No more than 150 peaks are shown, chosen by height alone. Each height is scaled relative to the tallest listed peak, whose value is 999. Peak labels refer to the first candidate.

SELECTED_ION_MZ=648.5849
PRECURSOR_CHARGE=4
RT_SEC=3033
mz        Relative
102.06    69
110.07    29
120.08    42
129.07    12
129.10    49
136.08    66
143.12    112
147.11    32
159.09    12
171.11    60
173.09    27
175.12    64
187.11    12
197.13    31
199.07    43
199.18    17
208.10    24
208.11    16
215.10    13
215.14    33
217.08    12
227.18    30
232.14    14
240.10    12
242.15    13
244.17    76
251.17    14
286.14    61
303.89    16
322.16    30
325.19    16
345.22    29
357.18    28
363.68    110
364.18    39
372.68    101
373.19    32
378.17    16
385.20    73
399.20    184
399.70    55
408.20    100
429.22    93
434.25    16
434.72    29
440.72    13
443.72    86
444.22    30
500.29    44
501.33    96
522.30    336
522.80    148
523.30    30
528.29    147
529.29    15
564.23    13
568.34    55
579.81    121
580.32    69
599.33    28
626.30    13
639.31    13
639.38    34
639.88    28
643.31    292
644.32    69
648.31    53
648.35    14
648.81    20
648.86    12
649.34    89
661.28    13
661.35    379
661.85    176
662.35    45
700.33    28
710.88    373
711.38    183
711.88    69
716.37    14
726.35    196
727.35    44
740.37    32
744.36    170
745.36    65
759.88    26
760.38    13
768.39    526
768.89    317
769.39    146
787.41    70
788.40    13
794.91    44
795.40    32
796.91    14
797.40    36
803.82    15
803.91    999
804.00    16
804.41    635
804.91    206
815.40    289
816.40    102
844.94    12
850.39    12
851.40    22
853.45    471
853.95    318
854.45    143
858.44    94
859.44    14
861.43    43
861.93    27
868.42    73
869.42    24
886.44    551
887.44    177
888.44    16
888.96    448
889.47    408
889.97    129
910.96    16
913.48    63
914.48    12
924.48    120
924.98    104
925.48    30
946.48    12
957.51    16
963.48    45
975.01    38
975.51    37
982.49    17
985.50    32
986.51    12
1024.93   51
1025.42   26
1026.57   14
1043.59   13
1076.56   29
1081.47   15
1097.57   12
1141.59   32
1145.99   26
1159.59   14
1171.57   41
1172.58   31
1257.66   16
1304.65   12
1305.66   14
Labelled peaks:
m/z 175.12: y1 +R
m/z 232.14: y2 +G
m/z 345.22: y3 +I
m/z 501.33: y4 +R
m/z 251.17: y4++
m/z 1043.59: y9
m/z 522.30: y9++
m/z 579.81: y10++ +D
m/z 661.35: y11++ +Y
m/z 710.88: y12++ +V
m/z 768.39: y13++ +D
m/z 803.91: y14++ +A
m/z 853.45: y15++ +V
m/z 888.96: y16++ +A
m/z 924.48: y17++ +A
m/z 975.01: y18++ +T
m/z 429.22: b5
m/z 528.29: b6 +V
m/z 643.31: b7 +D
m/z 322.16: b7++
m/z 744.36: b8 +T
m/z 372.68: b8++
m/z 815.40: b9 +A
m/z 408.20: b9++
m/z 886.44: b10 +A
m/z 443.72: b10++
m/z 985.50: b11 +V
m/z 1171.57: b13 +AD
m/z 787.41: b23+++
m/z 599.33: y5-NH3
m/z 913.48: y8-NH3
m/z 1026.57: y9-NH3
m/z 1141.59: y10-NH3
m/z 1304.65: y11-NH3
m/z 759.88: y13-NH3++
m/z 794.91: y14-H2O++
m/z 795.40: y14-NH3++
m/z 726.35: b8-H2O
m/z 363.68: b8-H2O++
m/z 399.20: b9-H2O++
m/z 868.42: b10-H2O
m/z 434.72: b10-H2O++
m/z 500.29: a6
m/z 716.37: a8
m/z 858.44: a10
m/z 957.51: a11
m/z 143.12: AV-CO internal
m/z 171.11: AV internal
m/z 173.09: TA internal
m/z 187.11: VD-CO internal
m/z 199.07: DT-H2O internal
m/z 215.10: VD internal
m/z 217.08: DT internal
m/z 242.15: AAV internal
m/z 286.14: VAD internal
m/z 357.18: AVAD internal
m/z 378.17: DVY internal
m/z 136.08: imm(Y)
m/z 364.18: b8-H2O++ 13C
m/z 373.19: b8++ 13C
m/z 399.70: b9-H2O++ 13C
m/z 444.22: b10++ 13C
m/z 522.80: y9++ 13C
m/z 523.30: y9++ 13C2
m/z 529.29: b6 13C
m/z 580.32: y10++ 13C
m/z 644.32: b7 13C
m/z 661.85: y11++ 13C
m/z 662.35: y11++ 13C2
m/z 711.38: y12++ 13C
m/z 711.88: y12++ 13C2
m/z 727.35: b8-H2O 13C
m/z 745.36: b8 13C
m/z 768.89: y13++ 13C
m/z 769.39: y13++ 13C2
m/z 804.41: y14++ 13C
m/z 804.91: y14++ 13C2
m/z 816.40: b9 13C
m/z 853.95: y15++ 13C
m/z 854.45: y15++ 13C2
m/z 859.44: a10 13C
m/z 887.44: b10 13C
m/z 888.44: b10 13C2
m/z 889.47: y16++ 13C
m/z 889.97: y16++ 13C2
m/z 914.48: y8-NH3 13C
m/z 924.98: y17++ 13C
m/z 925.48: y17++ 13C2
m/z 975.51: y18++ 13C
m/z 986.51: b11 13C
m/z 1172.58: b13 13C
m/z 1305.66: y11-NH3 13C
Proposed peptides:
* RGTGGVDTAAVADVYDISNIDRIGR | 0.99
Modifications: none; Chemical formula: C108H179N35O39; Mass error: +0.2 ppm; Matched intensity: 88%; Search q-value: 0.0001; Observed mass: 2590.310 Da

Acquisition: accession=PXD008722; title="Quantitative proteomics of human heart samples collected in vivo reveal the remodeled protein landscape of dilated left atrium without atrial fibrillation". In terms of species, the sample is from Homo sapiens. Sample conditions: material: right atrium biopsy; clinical group: mitral valve regurgitation; fraction: 7. The proteins had been digested by trypsin. Tandem mass spectra were obtained on Q Exactive by means of HCD fragmentation.